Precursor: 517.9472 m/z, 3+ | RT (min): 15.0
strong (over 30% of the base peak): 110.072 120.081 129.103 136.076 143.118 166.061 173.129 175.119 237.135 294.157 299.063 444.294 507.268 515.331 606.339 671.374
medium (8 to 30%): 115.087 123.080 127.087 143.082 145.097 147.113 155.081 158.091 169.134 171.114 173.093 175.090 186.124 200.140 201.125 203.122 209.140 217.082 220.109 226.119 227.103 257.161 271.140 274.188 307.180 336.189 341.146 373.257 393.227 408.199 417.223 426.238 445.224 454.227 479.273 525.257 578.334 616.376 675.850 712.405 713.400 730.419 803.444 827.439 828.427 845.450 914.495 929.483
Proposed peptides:
1. VHGVNVTDNTAAVVR: 99%
Modifications: none
Molecular formula: C65H110N22O22
From protein: Methylenetetrahydrofolate reductase (metF, A0A0K2G846)
Residues: 46-60
Protein's organism: Nitrospira moscoviensis
Measured neutral mass: 1550.820 Da
Residues the ladder does not order: V1-H2
Matched peaks: 444.294 = y4 | 515.331 = y5 | 175.119 = y1 | 237.135 = b2 | 507.268 = b5 | 110.072 = H immonium | 173.129 = int. VT-CO | 606.339 = b6 | 294.157 = b3 | 143.118 = int. AV-CO | 373.257 = y3 | 616.376 = y6 | 257.161 = y2-NH3 | 730.419 = y7 | 274.188 = y2 | 845.450 = y8 | 271.140 = int. GVN | 115.087 = int. AA-CO | 143.082 = int. AA | 209.140 = a2 | 828.427 = y8-NH3 | 217.082 = int. TD | 713.400 = y7-NH3 | 393.227 = b4 | 173.093 = int. TA | 155.081 = int. TA-H2O | 158.091 = y1-NH3 | 201.125 = int. VT | 171.114 = int. AV | 712.405 = y7-H2O | 827.439 = y8-H2O | 479.273 = a5 | 408.199 = int. HGVN | 145.097 = int. TA-CO

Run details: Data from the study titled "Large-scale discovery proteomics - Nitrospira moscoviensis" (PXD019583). The sample under study is from Nitrospira moscoviensis. Digested with trypsin. Run on Q Exactive.